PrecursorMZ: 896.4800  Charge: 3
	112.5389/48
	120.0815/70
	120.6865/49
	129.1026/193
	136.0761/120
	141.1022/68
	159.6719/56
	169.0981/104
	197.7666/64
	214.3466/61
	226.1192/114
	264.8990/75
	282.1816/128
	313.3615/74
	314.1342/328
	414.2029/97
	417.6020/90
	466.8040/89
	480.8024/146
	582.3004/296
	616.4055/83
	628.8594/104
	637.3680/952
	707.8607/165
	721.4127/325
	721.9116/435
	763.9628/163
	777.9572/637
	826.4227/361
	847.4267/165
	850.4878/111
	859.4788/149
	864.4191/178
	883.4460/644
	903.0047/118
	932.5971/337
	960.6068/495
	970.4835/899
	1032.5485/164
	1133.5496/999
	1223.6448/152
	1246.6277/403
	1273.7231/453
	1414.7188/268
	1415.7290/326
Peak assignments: immonium F at 120.08 | immonium Y at 136.08 | internal PA-28 at 141.10 | internal PA at 169.10 | internal PAL at 282.18 | internal PTD at 314.13 | b9^2 at 480.80 | y4 at 582.30 | b12-17^2 at 628.86 | b12^2 at 637.37 | y12^2 at 707.86 | b14^2 at 721.41 | b14^2+i at 721.91 | b15^2 at 777.96 | y6 at 826.42 | b16-18^2 at 850.49 | b16^2 at 859.48 | y15^2 at 864.42 | y7 at 883.45 | b17^2 at 903.00 | b9 at 960.61 | y8 at 970.48 | y9 at 1133.55 | y22^2 at 1223.64 | y10 at 1246.63 | b12 at 1273.72 | y12 at 1414.72 | y12+i at 1415.73
Proposed sequence: KLPRPAPSLPTDPALYSGPFPFYR (prob. 90%)
Mods: none
Molecular formula: C129H191N31O32
Monoisotopic mass: 2686.4271 Da
Mass error: -3.3 ppm
Protein match: Decapping and exoribonuclease protein (DXO, O77932)
Species: Homo sapiens
Observed mass: 2686.418 Da
Residues whose order the peaks leave open: K1-L2, P3-L9, P10-D12, P13-A14, P19-F20, P21-R24

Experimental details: The sample derives from Homo sapiens. These are HCD spectra.